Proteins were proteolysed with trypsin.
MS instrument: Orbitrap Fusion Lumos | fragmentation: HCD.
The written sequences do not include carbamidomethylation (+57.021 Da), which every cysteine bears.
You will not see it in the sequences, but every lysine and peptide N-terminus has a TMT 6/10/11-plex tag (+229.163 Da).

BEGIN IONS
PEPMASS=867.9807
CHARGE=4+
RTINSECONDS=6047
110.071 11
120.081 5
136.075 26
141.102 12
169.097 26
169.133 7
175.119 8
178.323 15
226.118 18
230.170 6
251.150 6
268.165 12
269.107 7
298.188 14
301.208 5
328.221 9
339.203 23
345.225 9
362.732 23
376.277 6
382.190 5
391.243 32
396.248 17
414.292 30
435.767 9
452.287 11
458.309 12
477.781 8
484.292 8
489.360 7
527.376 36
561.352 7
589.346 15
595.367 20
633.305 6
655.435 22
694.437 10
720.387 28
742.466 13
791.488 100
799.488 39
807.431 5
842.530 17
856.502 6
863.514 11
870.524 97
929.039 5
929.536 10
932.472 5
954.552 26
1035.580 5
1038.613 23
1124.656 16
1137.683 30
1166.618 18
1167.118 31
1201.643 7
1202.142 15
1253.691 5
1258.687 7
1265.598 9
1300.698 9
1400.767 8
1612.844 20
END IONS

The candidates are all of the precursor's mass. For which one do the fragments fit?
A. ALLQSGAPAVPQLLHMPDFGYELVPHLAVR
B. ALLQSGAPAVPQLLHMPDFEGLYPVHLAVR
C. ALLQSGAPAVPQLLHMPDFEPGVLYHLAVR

B, i.e. ALLQSGAPAVPQLLHMPDFEGLYPVHLAVR. Matched b and y ions stand at 22 for A, 27 for B and 21 for C.

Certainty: very high
Interpreted peaks: 175.119 y1, 345.225 y3, 458.309 y4, 595.367 y5, 298.188 y5^2, 694.437 y6, 791.488 y7, 396.248 y7^2, 954.552 y8, 477.781 y8^2, 1124.656 y10, 1253.691 y11, 1400.767 y12, 1612.844 y14, 1166.618 y20^2, 301.208 b1, 414.292 b2, 527.376 b3, 655.435 b4, 742.466 b5, 799.488 b6, 870.524 b7, 1038.613 b9, 1137.683 b10, 863.514 b15^2, 929.039 b16^2, 1201.643 b21^2, 932.472 y16-17^2, 842.530 a7, 141.102 int(AP-28), 169.097 int(AP), 226.118 int(PQ), 251.150 int(LH), 268.165 int(PAV), 269.107 int(HM), 339.203 int(PQL), 382.190 int(LHM), 452.287 int(PQLL), 589.346 int(PQLLH), 720.387 int(PQLLHM), 110.071 Imm-H, 120.081 Imm-F, 136.075 Imm-Y, 230.170 whole tag, 929.536 b16^2 13C, 1167.118 y20^2 13C, 1202.142 b21^2 13C